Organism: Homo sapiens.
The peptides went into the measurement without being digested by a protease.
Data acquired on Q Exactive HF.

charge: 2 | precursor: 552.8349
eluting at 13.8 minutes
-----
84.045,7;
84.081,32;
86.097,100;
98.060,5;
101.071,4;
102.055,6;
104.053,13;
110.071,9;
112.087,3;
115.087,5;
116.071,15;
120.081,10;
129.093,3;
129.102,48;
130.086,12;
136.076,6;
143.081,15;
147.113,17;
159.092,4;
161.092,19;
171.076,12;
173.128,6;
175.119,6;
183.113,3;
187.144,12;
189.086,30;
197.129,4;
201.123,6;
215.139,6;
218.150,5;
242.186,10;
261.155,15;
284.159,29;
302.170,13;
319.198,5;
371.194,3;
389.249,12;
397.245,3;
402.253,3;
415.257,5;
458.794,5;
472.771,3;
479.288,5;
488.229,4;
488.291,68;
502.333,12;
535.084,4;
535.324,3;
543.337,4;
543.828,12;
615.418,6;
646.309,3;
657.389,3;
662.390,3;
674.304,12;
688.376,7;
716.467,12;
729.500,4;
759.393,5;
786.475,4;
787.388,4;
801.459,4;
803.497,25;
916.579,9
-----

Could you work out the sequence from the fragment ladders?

Taking the precursor at m/z 552.8349 with its charge of 2+, we get a neutral mass of 1103.655 Da.

The y series is read from the C-terminus and starts from water plus a proton (19.018):
y1 147.113: +128.095 = K
y2 261.155: +114.042 = N
y3 389.249: +128.094 = K
y4 502.333: +113.084 = L/I
y5 615.418: +113.085 = L/I
y6 716.467: +101.049 = T
y7 803.497: +87.030 = S
y8 916.579: +113.082 = L/I
Last y ion to MH+: 188.08 = a gap that could be S + T

The b ions, taken from the N-terminus, build up from a proton (1.007):
b2 189.086: +188.079 = a gap that could be G + M, or S + T
b3 302.170: +113.084 = L/I

Together the steps give {188.079}LSTLLKNK, with each open stretch written as its mass. L is written for L/I.

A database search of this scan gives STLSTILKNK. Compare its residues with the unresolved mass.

The gap of 188.079 is ST, calculated 188.080.
Its calculated mass is 1103.655 Da, and the precursor gives 1103.655.

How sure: confident, 99%
Matched peaks:
m/z 84.081: imm. K-NH3
m/z 86.097: imm. L/I
m/z 129.102: y1-H2O
m/z 130.086: y1-NH3
m/z 147.113: y1
m/z 161.092: a2
m/z 171.076: b2-H2O
m/z 173.128: int(LS-CO)
m/z 183.113: int(LS-H2O)
m/z 187.144: int(TL-CO)
m/z 189.086: b2
m/z 197.129: int(TL-H2O)
m/z 201.123: int(LS)
m/z 215.139: int(TL)
m/z 242.186: int(LK)
m/z 261.155: y2
m/z 284.159: b3-H2O
m/z 302.170: b3
m/z 371.194: b4-H2O
m/z 389.249: y3
m/z 402.253: y7++
m/z 415.257: int(LSTI)
m/z 458.794: y8++
m/z 502.333: y4
m/z 543.828: precursor-H2O++
m/z 615.418: y5
m/z 716.467: y6
m/z 786.475: y7-NH3
m/z 803.497: y7
m/z 916.579: y8